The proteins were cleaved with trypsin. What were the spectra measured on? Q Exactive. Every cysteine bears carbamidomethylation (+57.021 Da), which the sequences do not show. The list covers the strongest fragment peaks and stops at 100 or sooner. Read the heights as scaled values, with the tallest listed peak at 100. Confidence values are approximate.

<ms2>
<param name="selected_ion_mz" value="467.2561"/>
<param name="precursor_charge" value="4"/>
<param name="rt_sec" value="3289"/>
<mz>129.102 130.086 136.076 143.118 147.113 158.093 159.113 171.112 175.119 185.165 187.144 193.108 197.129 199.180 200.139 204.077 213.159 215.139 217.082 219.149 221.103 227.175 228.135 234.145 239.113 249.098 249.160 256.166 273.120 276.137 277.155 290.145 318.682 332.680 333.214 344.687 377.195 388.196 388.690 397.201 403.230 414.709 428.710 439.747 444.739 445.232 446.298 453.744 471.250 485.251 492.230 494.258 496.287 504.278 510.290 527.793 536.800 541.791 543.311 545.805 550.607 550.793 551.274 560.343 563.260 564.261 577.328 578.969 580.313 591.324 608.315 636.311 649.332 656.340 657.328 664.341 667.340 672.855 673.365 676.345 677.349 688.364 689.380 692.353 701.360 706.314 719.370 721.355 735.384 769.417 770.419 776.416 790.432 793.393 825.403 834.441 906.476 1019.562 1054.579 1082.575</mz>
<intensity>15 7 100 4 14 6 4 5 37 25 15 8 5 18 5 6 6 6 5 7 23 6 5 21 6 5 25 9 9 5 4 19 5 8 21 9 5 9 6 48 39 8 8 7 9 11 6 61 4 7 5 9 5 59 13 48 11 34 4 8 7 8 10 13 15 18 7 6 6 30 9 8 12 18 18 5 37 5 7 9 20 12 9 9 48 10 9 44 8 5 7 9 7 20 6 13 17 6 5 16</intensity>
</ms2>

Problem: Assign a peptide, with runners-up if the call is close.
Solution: QRHEIELIASENIVSK
Conf.: high, 99%
Could also be: -

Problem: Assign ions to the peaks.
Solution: 147.113 (y_1), 234.145 (y_2), 333.214 (y_3), 446.298 (y_4), 560.343 (y_5), 689.380 (y_6), 776.416 (y_7), 551.274 (b_4), 276.137 (b_4^2), 332.680 (b_5^2), 793.393 (b_6), 397.201 (b_6^2), 906.476 (b_7), 453.744 (b_7^2), 1019.562 (b_8), 510.290 (b_8^2), 545.805 (b_9^2), 129.102 (y_1-H2O), 130.086 (y_1-NH3), 215.139 (y_4-NH3^2), 543.311 (y_5-NH3), 388.196 (b_6-H2O^2), 388.690 (b_6-NH3^2), 444.739 (b_7-H2O^2), 445.232 (b_7-NH3^2), 536.800 (b_9-H2O^2), 580.313 (b_10-H2O^2)

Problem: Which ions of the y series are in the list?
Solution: y1, y2, y3, y4, y5, y6 and y7.

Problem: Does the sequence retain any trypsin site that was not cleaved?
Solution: 1, C-terminal to R2.

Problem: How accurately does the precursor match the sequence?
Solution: We calculate m/z 467.2574, so the error is -2.9 ppm.

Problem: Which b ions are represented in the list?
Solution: b4, b5, b6, b7, b8 and b9.